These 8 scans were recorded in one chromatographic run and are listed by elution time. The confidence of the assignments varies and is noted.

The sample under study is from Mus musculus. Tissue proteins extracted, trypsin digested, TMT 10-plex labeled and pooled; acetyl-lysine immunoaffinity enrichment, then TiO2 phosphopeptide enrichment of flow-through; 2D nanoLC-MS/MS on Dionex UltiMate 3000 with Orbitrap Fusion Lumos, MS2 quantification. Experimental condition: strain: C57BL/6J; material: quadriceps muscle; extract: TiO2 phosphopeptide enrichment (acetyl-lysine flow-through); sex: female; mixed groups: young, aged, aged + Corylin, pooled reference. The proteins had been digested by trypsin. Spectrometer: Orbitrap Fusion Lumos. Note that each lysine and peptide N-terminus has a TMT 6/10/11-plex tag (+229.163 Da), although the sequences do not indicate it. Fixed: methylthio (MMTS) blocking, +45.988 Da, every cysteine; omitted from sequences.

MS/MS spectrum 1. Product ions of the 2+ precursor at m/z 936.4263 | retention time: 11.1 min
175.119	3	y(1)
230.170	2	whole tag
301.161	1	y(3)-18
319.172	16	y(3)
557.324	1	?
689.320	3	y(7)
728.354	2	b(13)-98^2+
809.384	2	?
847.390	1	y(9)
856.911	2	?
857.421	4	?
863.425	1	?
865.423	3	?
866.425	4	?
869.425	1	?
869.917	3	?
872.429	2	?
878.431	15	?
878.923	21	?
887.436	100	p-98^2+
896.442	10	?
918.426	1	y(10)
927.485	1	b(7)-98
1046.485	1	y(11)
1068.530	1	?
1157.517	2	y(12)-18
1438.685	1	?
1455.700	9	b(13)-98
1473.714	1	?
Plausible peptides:
* S[+79.9663]GSREQAGTPASDGSR: 0.50
* SGS[+79.9663]REQAGTPASDGSR: 0.40
From protein: Junction-mediating and -regulatory protein (Jmy, Q9QXM1)
Position in protein: 56-71
Neutral mass: 1870.838 Da

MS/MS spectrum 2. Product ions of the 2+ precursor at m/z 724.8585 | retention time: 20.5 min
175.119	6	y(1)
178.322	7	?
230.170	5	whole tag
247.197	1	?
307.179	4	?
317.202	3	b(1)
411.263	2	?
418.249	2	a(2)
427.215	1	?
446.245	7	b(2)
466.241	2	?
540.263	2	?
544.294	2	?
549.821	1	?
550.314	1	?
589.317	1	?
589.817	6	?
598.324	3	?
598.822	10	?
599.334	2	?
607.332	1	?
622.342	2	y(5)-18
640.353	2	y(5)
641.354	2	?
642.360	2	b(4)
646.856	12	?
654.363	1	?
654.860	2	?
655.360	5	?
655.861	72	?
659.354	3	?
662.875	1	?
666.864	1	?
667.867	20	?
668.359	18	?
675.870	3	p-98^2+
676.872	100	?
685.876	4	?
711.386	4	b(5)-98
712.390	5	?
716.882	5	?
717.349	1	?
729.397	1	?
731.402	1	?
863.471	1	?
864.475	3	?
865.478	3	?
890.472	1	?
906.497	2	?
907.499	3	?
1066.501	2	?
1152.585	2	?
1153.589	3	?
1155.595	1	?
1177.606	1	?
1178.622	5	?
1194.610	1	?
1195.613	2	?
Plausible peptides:
* SEPVS[+79.9663]PPRDR: 0.90
PTMs: phosphorylation on S5
Calculated mass: 1447.7023 Da
From protein: Myocyte-specific enhancer factor 2C (Mef2c, Q8CFN5)
Position in protein: 392-401
Neutral mass: 1447.702 Da

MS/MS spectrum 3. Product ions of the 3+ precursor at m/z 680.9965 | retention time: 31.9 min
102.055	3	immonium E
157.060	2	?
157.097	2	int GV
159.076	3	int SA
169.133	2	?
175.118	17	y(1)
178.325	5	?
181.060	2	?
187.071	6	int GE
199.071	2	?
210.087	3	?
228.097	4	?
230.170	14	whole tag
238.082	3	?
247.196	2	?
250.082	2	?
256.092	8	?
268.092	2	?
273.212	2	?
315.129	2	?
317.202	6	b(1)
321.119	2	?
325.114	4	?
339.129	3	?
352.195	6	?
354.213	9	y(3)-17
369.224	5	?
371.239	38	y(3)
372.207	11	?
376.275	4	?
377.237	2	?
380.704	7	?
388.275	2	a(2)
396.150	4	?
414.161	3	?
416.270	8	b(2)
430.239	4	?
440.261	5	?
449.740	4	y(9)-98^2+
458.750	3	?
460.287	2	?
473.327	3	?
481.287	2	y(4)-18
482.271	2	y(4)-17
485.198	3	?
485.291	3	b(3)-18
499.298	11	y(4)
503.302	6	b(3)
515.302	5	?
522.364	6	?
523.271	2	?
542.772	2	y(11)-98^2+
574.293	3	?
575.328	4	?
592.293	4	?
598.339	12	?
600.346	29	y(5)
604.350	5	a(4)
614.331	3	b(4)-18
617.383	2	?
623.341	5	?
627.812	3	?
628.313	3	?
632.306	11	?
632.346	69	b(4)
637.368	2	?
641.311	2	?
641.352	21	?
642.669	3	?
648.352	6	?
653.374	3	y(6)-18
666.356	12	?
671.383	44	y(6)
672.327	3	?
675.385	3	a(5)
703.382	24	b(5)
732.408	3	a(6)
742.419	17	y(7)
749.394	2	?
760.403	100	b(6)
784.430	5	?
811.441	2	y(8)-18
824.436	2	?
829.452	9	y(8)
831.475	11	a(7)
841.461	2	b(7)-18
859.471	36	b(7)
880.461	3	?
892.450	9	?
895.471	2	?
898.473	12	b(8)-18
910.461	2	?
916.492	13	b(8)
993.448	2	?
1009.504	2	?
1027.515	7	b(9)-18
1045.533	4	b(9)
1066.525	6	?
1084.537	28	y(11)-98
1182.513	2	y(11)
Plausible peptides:
* SVSEAGVGES[+79.9663]SAATQPVR: 0.90
* SVSEAGVGESS[+79.9663]AATQPVR: 0.05
PTMs: phosphorylation on S10
Calculated mass: 2039.9728 Da
From protein: Myomesin-3 (Myom3, A2ABU4)
Position in protein: 677-694
Neutral mass: 2039.968 Da

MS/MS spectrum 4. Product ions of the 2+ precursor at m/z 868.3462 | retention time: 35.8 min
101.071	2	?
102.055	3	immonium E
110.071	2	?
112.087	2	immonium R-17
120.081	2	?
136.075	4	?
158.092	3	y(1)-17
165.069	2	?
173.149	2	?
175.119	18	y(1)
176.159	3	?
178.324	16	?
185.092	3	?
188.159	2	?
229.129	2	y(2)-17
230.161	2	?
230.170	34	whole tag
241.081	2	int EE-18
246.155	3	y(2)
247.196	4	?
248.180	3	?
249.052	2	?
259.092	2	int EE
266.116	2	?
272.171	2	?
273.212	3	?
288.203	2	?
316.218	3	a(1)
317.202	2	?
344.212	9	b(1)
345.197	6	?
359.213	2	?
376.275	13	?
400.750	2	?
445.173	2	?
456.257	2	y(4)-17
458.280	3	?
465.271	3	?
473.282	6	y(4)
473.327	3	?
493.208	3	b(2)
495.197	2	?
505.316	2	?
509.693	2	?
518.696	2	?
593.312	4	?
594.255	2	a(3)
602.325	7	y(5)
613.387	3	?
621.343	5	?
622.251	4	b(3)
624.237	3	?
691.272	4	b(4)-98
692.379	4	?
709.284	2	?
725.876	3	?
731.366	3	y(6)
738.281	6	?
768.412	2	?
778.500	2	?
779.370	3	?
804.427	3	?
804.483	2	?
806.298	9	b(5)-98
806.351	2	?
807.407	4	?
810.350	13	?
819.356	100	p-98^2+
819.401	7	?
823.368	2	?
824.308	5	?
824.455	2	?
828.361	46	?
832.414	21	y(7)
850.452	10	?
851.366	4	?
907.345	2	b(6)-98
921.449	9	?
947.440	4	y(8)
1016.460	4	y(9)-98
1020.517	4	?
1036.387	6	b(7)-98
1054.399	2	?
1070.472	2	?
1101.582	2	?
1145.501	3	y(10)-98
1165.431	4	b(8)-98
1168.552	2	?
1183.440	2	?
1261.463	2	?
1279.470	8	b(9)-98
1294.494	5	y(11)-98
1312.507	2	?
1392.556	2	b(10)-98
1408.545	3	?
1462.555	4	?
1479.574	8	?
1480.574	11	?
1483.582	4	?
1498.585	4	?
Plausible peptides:
* NCES[+79.9663]DTEENIAR: 0.95
PTMs: phosphorylation on S4
Calculated mass: 1734.6793 Da
From protein: Death-associated protein kinase 2 (Dapk2, Q8VDF3)
Position in protein: 346-357
Neutral mass: 1734.678 Da

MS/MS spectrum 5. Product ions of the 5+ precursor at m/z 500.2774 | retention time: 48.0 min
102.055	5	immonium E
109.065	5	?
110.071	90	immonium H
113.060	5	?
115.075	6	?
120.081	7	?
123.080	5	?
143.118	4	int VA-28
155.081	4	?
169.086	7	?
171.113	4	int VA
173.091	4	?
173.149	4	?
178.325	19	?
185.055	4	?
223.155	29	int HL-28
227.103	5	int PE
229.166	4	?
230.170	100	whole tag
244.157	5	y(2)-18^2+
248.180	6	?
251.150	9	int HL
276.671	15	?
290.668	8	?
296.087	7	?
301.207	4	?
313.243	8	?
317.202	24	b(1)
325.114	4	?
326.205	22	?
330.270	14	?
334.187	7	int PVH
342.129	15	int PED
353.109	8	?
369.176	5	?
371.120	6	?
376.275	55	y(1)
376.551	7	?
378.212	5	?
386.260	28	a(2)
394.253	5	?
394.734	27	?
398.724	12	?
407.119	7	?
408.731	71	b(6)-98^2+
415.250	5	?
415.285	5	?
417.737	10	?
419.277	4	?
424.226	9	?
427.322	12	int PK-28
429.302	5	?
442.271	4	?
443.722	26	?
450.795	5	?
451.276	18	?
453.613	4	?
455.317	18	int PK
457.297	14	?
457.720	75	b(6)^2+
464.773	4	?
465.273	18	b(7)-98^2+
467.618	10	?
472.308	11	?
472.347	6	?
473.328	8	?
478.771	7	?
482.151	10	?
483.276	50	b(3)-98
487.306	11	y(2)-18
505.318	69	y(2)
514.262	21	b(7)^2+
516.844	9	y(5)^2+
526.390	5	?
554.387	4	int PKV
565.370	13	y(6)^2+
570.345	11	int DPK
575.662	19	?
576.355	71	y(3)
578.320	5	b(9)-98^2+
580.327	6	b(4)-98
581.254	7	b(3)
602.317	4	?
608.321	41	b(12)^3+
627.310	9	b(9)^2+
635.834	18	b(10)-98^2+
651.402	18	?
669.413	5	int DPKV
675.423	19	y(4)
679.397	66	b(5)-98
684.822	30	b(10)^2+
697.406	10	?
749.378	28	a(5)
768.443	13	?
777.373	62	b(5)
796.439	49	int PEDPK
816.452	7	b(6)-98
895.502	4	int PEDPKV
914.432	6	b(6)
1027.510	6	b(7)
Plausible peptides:
* SPS[+79.9663]PVHLPEDPKVAEK: 0.98
PTMs: phosphorylation on S3
Calculated mass: 2496.3598 Da
From protein: La-related protein 4B (Larp4b, Q6A0A2)
Position in protein: 601-616
Neutral mass: 2496.351 Da

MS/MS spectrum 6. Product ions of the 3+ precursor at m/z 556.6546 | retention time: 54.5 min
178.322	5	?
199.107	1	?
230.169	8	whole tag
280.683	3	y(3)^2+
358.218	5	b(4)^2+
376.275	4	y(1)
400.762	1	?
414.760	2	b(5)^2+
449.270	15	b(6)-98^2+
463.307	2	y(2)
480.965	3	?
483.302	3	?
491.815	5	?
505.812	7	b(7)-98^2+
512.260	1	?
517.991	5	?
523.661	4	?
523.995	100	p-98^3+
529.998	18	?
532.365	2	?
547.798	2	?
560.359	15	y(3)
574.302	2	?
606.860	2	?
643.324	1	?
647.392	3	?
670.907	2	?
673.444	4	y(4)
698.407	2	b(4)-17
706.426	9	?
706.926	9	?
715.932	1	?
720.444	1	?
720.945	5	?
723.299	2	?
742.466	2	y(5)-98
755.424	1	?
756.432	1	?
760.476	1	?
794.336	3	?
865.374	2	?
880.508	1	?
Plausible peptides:
* ELSRLS[+79.9663]LPSK: 0.95
PTMs: phosphorylation on S6
Calculated mass: 1666.9425 Da
From protein: Hamartin (Tsc1, Q9EP53)
Position in protein: 660-669
Neutral mass: 1666.942 Da

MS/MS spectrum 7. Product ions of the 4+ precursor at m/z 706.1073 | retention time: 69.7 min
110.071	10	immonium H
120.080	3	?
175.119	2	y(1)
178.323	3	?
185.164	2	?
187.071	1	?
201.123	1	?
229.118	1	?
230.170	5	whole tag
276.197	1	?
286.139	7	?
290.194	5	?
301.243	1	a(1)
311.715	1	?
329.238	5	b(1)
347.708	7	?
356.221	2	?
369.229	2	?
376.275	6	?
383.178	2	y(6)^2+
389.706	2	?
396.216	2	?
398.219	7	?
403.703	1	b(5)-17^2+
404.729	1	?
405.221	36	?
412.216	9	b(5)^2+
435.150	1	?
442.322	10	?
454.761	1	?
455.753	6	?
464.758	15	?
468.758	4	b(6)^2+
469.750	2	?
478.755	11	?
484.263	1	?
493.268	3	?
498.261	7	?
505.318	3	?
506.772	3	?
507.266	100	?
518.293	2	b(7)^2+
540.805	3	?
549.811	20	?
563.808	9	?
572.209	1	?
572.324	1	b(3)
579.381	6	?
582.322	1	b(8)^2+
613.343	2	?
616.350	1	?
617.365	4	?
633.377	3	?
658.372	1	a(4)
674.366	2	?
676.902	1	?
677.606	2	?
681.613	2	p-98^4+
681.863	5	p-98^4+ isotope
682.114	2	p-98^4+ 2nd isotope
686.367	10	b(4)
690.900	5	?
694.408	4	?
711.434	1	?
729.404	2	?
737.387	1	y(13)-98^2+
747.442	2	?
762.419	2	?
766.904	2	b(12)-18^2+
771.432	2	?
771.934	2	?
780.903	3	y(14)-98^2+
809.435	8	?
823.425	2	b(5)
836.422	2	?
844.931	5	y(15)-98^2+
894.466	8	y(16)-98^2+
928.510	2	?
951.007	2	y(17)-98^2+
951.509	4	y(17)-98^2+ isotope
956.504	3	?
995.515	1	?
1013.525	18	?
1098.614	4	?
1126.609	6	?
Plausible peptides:
* VENNHLVQSAQTLLLS[+79.9663]PCTSRR: 0.55
* VENNHLVQSAQT[+79.9663]LLLSPCTSRR: 0.20
* VENNHLVQS[+79.9663]AQTLLLSPCTSRR: 0.05
* VENNHLVQSAQTLLLSPCTS[+79.9663]RR: 0.05
From protein: Alpha-protein kinase 3 (Alpk3, Q924C5)
Position in protein: 1017-1038
Neutral mass: 2820.400 Da

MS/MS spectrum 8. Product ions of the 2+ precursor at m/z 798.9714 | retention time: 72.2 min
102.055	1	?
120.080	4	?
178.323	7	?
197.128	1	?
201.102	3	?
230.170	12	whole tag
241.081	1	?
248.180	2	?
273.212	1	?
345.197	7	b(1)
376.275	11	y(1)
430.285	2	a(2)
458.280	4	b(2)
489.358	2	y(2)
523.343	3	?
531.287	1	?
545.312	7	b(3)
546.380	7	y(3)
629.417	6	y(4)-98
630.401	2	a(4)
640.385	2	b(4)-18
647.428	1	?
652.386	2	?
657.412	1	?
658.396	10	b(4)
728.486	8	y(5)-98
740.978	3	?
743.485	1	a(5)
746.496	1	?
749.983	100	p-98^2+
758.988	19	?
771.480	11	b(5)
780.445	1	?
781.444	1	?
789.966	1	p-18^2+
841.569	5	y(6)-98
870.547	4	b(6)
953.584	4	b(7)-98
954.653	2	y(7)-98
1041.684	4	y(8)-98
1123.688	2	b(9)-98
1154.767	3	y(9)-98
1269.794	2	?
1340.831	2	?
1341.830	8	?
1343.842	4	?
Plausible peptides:
* DLSLIVT[+79.9663]GLK: 0.99
PTMs: phosphorylation on T7
Calculated mass: 1595.9305 Da
From protein: Titin (Ttn, A2ASS6)
Position in protein: 20644-20653
Neutral mass: 1595.928 Da